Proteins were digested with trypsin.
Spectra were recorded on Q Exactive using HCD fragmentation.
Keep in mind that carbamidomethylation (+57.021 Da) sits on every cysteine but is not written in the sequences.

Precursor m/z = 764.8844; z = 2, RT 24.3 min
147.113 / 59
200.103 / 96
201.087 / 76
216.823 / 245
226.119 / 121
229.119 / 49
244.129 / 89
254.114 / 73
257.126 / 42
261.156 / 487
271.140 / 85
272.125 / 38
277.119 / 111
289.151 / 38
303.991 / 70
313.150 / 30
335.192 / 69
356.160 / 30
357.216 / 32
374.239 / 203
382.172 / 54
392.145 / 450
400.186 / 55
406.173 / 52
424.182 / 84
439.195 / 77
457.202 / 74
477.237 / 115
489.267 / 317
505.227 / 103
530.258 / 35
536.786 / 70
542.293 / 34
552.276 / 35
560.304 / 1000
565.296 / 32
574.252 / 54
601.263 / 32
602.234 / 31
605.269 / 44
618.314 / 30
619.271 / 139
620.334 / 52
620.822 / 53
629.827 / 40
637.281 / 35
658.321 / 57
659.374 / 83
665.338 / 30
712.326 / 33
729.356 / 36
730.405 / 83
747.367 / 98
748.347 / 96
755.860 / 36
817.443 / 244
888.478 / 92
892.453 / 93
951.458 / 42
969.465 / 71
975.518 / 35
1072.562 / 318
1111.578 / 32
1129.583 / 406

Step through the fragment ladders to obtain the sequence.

Precursor neutral mass is 1527.754 Da (m/z 764.8844, charge state 2+).

y ladder, starting at 19.018 for water plus a proton, read from the C-terminus:
y1 147.113: +128.095 = K
y3 335.192: +188.079 = a mass that would fit G + M, or S + T
y5 560.304: +225.112 = a mass that would fit P + Q
y6 659.374: +99.070 = V
y7 730.405: +71.031 = A
y8 817.443: +87.038 = S
y9 888.478: +71.035 = A
y10 975.518: +87.040 = S
y11 1072.562: +97.044 = P
y12 1129.583: +57.021 = G
From the end of the y ladder to the whole peptide (MH+): 399.18 = unidentified residues

From the N-terminus, the b series, with one proton (1.007) as its origin:
b2 201.087: +200.080 = a mass that would fit A + E
b3 272.125: +71.038 = A
b4 400.186: +128.061 = Q
b5 457.202: +57.016 = G
b 712.326: +255.124 = unidentified residues
b 969.465: +257.139 = a mass that would fit E + K, or R + T

Reading, N- to C-terminus: [200.080 Da]AQGPSASAV[225.112 Da][188.079 Da]K (unresolved stretches are given as masses).

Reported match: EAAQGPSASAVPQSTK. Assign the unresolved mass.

200.080: EA, 200.080 by calculation
225.112: PQ, 225.111 by calculation
188.079: ST, 188.080 by calculation
Whole peptide: calculated 1527.753 Da, measured 1527.754.

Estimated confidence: almost certain, 99%
Peak assignments: 560.304 -> y_5, 1129.583 -> y_12, 1072.562 -> y_11, 817.443 -> y_8, 226.119 -> int. PQ, 200.103 -> int. AQ, 888.478 -> y_9, 244.129 -> a_3, 271.140 -> int. AAQ, 730.405 -> y_7, 659.374 -> y_6, 439.195 -> b_5-H2O, 201.087 -> b_2, 457.202 -> b_5, 254.114 -> b_3-H2O, 969.465 -> b_11, 536.786 -> y_11^2, 335.192 -> y_3, 147.113 -> y_1, 400.186 -> b_4, 382.172 -> b_4-H2O, 257.126 -> int. AQG, 951.458 -> b_11-H2O, 272.125 -> b_3, 975.518 -> y_10, 542.293 -> y_5-H2O, 712.326 -> b_8, 1111.578 -> y_12-H2O, 565.296 -> y_12^2, 313.150 -> int. PQS